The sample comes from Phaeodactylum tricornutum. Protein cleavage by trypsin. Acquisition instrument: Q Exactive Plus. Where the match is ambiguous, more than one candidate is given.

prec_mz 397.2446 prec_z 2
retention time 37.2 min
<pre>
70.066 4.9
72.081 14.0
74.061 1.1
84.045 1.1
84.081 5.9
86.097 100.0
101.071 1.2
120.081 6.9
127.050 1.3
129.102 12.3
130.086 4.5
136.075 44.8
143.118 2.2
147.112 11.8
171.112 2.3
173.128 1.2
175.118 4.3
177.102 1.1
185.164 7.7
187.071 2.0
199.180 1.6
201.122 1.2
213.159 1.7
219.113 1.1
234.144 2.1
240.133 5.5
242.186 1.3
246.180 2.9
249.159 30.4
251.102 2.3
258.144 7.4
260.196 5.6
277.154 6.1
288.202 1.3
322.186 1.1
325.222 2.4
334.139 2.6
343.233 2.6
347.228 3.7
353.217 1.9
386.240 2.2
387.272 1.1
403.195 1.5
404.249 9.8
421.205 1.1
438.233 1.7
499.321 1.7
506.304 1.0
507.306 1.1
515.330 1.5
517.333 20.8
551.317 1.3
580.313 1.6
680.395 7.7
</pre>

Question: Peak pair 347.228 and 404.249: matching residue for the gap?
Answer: Here the gap is 57.021, a match for glycine (G) with its residue mass of 57.021.

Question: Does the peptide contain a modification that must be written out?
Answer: No.

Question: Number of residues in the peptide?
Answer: 7 residues in total.

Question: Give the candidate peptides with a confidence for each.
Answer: LYLGSLK [secure, 99%]

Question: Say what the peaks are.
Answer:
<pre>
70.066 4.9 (?)
72.081 14.0 (?)
74.061 1.1 (?)
84.045 1.1 (?)
84.081 5.9 (immonium K-17)
86.097 100.0 (immonium L/I)
101.071 1.2 (?)
120.081 6.9 (?)
127.050 1.3 (?)
129.102 12.3 (y1-18)
130.086 4.5 (y1-17)
136.075 44.8 (immonium Y)
143.118 2.2 (internal LG-28)
147.112 11.8 (y1)
171.112 2.3 (internal LG)
173.128 1.2 (internal SL-28)
175.118 4.3 (?)
177.102 1.1 (?)
185.164 7.7 (?)
187.071 2.0 (?)
199.180 1.6 (?)
201.122 1.2 (internal SL)
213.159 1.7 (?)
219.113 1.1 (?)
234.144 2.1 (?)
240.133 5.5 (internal LGS-18)
242.186 1.3 (y2-18)
246.180 2.9 (?)
249.159 30.4 (a2)
251.102 2.3 (?)
258.144 7.4 (internal LGS)
260.196 5.6 (y2)
277.154 6.1 (b2)
288.202 1.3 (?)
322.186 1.1 (?)
325.222 2.4 (?)
334.139 2.6 (?)
343.233 2.6 (?)
347.228 3.7 (y3)
353.217 1.9 (?)
386.240 2.2 (y4-18)
387.272 1.1 (?)
403.195 1.5 (?)
404.249 9.8 (y4)
421.205 1.1 (internal YLGS)
438.233 1.7 (?)
499.321 1.7 (y5-18)
506.304 1.0 (?)
507.306 1.1 (?)
515.330 1.5 (?)
517.333 20.8 (y5)
551.317 1.3 (?)
580.313 1.6 (?)
680.395 7.7 (y6)
</pre>

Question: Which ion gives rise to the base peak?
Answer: Ion: immonium L/I. m/z: 86.097. Corresponds to the immonium ion of leucine or isoleucine.